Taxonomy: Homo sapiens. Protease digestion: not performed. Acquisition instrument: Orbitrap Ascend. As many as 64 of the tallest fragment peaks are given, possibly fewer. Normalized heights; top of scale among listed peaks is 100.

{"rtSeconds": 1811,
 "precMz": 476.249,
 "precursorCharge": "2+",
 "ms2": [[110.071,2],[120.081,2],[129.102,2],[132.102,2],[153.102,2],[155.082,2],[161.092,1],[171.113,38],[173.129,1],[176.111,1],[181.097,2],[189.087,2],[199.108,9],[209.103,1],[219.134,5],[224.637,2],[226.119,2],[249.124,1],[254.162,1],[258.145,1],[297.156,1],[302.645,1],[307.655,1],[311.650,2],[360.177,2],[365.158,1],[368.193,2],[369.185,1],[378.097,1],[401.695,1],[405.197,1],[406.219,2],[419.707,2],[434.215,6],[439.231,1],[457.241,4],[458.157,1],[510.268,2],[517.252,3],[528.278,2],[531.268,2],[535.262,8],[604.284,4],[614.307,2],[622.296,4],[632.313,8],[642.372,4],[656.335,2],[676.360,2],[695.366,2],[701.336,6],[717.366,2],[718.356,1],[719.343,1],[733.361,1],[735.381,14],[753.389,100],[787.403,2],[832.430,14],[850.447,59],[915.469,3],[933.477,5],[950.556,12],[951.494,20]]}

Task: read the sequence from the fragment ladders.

Neutral mass 950.483 Da (precursor m/z 476.249, 2+).

Reading from the C-terminal end, the y series starts at water plus a proton (19.018):
y1 132.102: +113.084 = L/I
y2 219.134: +87.032 = S
y4 457.241: +238.107 = maybe H + T; order not shown
y5 528.278: +71.037 = A
y6 656.335: +128.057 = Q
y7 753.389: +97.054 = P
y8 850.447: +97.058 = P
MH+ exceeds the last y ion by 101.04, corresponding to T

b fragments, read from the N-terminus, starting with one proton (1.007):
b2 199.108: +198.101 = maybe P + T; order not shown
b? 632.313: +433.205 = an unassigned stretch
b? 733.361: +101.048 = T
From the final b ion to the whole peptide (MH+ minus water): 200.12 = maybe L/I + S, or T + V; order not shown

The complement of y 457.241 lies 137.06 from b 632.313: H

The matched peptide reads TPPQAHTSL and has a calculated mass of 950.482 Da. The ladders do not distinguish L from I.

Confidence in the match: confident
Annotation: 132.10 [y1+], 219.13 [y2+], 457.24 [y4+], 528.28 [y5+], 656.34 [y6+], 753.39 [y7+], 850.45 [y8+], 199.11 [b2+], 632.31 [b6+], 733.36 [b7+], 439.23 [y4-H2O+], 510.27 [y5-H2O+], 735.38 [y7-H2O+], 368.19 [y7-H2O++], 832.43 [y8-H2O+], 181.10 [b2-H2O+], 614.31 [b6-H2O+], 307.66 [b6-H2O++], 401.70 [b8-H2O++], 171.11 [a2+], 951.49 [precursor+], 161.09 [internal TS-CO], 189.09 [internal TS], 209.10 [internal AH], 226.12 [internal PQ], 297.16 [internal PQA], 434.22 [internal PQAH], 531.27 [internal PPQAH], 535.26 [internal PQAHT], 622.30 [internal PQAHTS], 110.07 [imm. H]